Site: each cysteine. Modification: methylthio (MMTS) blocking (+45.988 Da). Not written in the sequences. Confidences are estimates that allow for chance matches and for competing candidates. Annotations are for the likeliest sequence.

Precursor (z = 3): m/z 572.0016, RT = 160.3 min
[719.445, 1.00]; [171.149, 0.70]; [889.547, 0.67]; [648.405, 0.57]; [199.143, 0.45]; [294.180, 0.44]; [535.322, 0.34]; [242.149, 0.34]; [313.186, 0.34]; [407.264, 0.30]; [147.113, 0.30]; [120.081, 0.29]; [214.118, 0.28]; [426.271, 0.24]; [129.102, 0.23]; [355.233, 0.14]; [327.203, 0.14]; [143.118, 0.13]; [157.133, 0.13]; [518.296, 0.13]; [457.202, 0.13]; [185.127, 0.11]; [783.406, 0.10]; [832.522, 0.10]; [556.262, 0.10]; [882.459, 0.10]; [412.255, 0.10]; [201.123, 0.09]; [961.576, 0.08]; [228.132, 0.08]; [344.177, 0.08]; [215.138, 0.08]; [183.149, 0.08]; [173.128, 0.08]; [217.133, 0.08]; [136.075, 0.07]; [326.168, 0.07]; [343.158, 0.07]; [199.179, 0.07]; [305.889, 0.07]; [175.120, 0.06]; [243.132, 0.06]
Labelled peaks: y1 at 147.113; y2 at 294.180; y3 at 407.264; y4 at 535.322; y5 at 648.405; y6 at 719.445; y7 at 832.522; y8 at 889.547; b2 at 199.143; b4 at 412.255; b9 at 882.459; y1-H2O at 129.102; y4-NH3 at 518.296; a2 at 171.149; internal-LA-CO at 157.133; internal-LA at 185.127; internal-VN at 214.118; internal-NL at 228.132; internal-LQ at 242.149; internal-VVN at 313.186; internal-VNL at 327.203; internal-LND at 343.158; internal-LQL at 355.233; internal-VVNL at 426.271; internal-NLND at 457.202; F immonium at 120.081
Best hit: VVVNLNDAGLALQLFK 99%
Modified residues: none; Precursor error: +0.3 ppm; Order taken from the database: V3-N4, L5-A8

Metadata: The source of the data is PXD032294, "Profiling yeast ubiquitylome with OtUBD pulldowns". The material is from Saccharomyces cerevisiae. Protease used: trypsin. Tandem mass spectra were obtained on Q Exactive.